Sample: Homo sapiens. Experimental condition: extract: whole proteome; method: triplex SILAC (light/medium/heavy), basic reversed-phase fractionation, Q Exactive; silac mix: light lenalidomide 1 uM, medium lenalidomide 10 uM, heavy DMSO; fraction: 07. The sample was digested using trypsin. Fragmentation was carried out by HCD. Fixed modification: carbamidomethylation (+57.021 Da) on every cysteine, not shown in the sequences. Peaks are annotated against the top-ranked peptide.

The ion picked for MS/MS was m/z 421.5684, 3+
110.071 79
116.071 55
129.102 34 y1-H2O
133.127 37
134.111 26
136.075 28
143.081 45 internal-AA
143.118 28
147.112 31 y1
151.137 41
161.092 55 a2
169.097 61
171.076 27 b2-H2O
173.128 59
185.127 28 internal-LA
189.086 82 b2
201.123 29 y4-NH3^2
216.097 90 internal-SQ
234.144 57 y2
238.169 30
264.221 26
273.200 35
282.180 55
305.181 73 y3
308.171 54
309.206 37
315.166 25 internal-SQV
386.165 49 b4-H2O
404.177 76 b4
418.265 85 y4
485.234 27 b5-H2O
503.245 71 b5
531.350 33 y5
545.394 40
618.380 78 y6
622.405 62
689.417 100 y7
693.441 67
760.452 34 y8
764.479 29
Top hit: STSQVAASLLASK
ID confidence: very high
Calculated mass: 1261.6878 Da | Precursor error: -3.5 ppm | Share of listed intensity explained: 57% | Observed mass: 1261.683 Da | Stretches of unproven order: S1-T2, S3-Q4